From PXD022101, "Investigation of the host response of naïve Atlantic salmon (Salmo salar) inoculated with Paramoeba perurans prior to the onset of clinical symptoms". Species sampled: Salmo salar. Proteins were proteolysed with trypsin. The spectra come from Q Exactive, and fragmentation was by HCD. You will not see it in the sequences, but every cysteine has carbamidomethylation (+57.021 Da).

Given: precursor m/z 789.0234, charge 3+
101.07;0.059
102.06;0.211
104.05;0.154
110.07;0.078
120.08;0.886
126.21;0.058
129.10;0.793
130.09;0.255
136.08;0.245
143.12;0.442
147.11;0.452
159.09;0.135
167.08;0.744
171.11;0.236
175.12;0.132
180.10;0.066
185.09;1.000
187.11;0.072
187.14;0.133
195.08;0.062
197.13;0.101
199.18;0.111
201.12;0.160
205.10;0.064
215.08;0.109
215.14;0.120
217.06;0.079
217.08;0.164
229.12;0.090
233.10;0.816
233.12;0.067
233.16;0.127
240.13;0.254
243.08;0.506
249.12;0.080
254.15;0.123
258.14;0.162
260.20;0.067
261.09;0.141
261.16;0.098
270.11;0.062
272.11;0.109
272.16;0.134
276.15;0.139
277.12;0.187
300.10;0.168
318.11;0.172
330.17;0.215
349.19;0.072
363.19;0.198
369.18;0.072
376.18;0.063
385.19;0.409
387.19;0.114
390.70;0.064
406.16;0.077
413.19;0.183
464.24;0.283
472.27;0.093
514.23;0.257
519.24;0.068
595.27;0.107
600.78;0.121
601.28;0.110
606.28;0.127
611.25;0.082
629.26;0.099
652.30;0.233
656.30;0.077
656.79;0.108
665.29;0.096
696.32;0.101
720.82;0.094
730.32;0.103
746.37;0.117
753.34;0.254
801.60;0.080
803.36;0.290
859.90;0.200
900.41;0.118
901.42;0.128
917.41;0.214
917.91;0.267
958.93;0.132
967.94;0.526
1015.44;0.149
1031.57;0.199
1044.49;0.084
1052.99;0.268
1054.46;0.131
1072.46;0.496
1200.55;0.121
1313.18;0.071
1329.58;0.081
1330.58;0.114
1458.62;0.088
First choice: EMGLTDLFEEKGDFTGMTSEK 99%
Modified residues: none; Formula: C101H157N23O38S2; Error: -0.7 ppm; Backbone bonds with an ion: 19 of 20; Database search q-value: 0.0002; From protein: Heparin cofactor 2 (LOC106580206, A0A1S3NM66); Species: Salmo salar; Measured neutral mass: 2364.048 Da; Residues the ladder does not order: E1-M2
Annotation: 102.06: a1, 104.05: imm. M, 120.08: imm. F, 129.10: y1-H2O, 130.09: y1-NH3, 143.12: internal GL-CO, 147.11: y1, 171.11: internal GL, 187.14: internal LT-CO, 197.13: internal LT-H2O, 201.12: internal DL-CO, 215.14: internal LT, 217.08: internal TD, 229.12: internal DL, 233.10: a2, 233.16: internal LF-CO, 243.08: b2-H2O, 249.12: internal FT, 254.15: internal GLT-H2O, 258.14: y2-H2O, 261.09: b2, 261.16: internal LF, 272.16: internal GLT, 276.15: y2, 277.12: internal FE, 300.10: b3-H2O, 318.11: b3, 330.17: internal LTD, 363.19: y3, 369.18: internal EEK-H2O, 376.18: internal DLF, 387.19: internal EEK, 413.19: b4-H2O, 464.24: y4, 514.23: b5-H2O, 519.24: internal LFEE, 595.27: y5, 600.78: y11^2, 629.26: b6-H2O, 652.30: y6, 656.30: y12-H2O^2, 656.79: y12-NH3^2, 665.29: y12^2, 720.82: y13-H2O^2, 753.34: y7, 803.36: y14^2, 859.90: y15^2, 900.41: y8, 901.42: y8+i, 917.41: y16^2, 917.91: y16^2+i, 958.93: y17-H2O^2, 967.94: y17^2, 1015.44: y9, 1044.49: y19-NH3^2, 1052.99: y19^2, 1054.46: y10-H2O, 1072.46: y10, 1200.55: y11, 1329.58: y12, 1330.58: y12+i, 1458.62: y13